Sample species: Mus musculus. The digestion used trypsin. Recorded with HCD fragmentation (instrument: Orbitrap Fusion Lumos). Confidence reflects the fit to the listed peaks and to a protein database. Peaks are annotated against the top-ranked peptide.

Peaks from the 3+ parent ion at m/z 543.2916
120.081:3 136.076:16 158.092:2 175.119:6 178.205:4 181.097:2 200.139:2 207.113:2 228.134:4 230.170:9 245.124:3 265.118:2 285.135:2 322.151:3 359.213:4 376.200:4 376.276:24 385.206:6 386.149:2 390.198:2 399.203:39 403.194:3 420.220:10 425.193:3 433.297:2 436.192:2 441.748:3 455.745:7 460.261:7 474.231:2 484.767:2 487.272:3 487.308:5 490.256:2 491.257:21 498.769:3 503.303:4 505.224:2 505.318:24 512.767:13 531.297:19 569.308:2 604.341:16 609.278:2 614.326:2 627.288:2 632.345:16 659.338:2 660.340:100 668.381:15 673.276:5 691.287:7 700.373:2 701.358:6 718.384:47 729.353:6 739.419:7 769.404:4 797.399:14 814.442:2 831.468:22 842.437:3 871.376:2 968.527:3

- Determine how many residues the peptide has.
  Number of residues: 13.

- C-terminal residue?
  Arginine [R].

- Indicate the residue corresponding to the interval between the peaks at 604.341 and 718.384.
  A residue mass of 114.043, that of asparagine (N), matches the observed gap of 114.043.

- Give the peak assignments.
  y1 +R = 175.119; y4 +GTS = 420.220; y5 +A = 491.257; y6 +L = 604.341; y7 +N = 718.384; y8 +L = 831.468; y9 +H = 968.527; y9^2+ = 484.767; b1 +(tmt)-E = 359.213; b2 +T = 460.261; b3 +A = 531.297; b4 +E = 660.340; b5 +H = 797.399; b5^2+ = 399.203; b6^2+ +L = 455.745; b7^2+ +N = 512.767; b8^2+ +L = 569.308; y1-NH3 = 158.092; y2-NH3 = 245.124; y4-NH3 = 403.194; y5-NH3 = 474.231; y7-H2O = 700.373; y7-NH3 = 701.358; y8-NH3 = 814.442; b5-H2O^2+ = 390.198; a3 = 503.303; a4 = 632.345; a5 = 769.404; internal-LN-CO = 200.139; internal-LN = 228.134; whole tag = 230.170

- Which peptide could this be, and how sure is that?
  (tmt)-ETAEHLNLAGTSR
Assignment confidence: 99%

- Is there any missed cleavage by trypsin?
  None.

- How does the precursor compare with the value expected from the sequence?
  The mass error is +0.1 ppm, as the calculated m/z is 543.2916.